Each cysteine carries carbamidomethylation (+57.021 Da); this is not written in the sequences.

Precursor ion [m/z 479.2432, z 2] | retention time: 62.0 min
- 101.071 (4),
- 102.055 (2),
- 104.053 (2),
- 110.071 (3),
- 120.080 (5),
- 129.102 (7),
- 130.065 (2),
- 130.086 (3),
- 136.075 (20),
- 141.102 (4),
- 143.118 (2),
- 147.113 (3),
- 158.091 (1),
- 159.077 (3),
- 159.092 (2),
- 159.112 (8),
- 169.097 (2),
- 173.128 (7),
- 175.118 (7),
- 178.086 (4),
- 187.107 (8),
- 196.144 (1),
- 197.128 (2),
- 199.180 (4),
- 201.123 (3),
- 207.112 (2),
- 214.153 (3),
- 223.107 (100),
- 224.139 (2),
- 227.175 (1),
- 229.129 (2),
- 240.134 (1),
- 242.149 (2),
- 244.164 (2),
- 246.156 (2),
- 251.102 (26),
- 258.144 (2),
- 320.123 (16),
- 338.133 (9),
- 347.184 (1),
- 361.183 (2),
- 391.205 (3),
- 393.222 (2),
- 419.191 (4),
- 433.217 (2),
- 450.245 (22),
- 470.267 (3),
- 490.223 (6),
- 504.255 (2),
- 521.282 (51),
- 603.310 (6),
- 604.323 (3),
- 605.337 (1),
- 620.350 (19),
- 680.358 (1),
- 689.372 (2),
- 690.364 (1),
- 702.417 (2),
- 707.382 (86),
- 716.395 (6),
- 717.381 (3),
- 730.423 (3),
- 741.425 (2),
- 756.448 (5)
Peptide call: SYSVAGFAR [99%]
PTMs: none
Molecular formula: C43H64N12O13
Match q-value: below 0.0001
Measured neutral mass: 956.472 Da
Identified fragments:
  120.080 imm F
  136.075 imm Y
  158.091 y1-NH3
  159.112 int(SV-CO)
  169.097 int(SV-H2O)
  175.118 y1
  187.107 int(SV)
  223.107 a2
  229.129 y2-NH3
  240.134 int(SVA-H2O)
  246.156 y2
  251.102 b2
  258.144 int(SVA)
  320.123 b3-H2O
  338.133 b3
  393.222 y3
  419.191 b4-H2O
  433.217 y4-NH3
  450.245 y4
  490.223 b5-H2O
  504.255 y5-NH3
  521.282 y5
  620.350 y6
  689.372 y7-H2O
  707.382 y7

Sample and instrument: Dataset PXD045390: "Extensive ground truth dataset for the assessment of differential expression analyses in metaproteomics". Cleaved with trypsin. Instrument and fragmentation method: Orbitrap Exploris 480, HCD.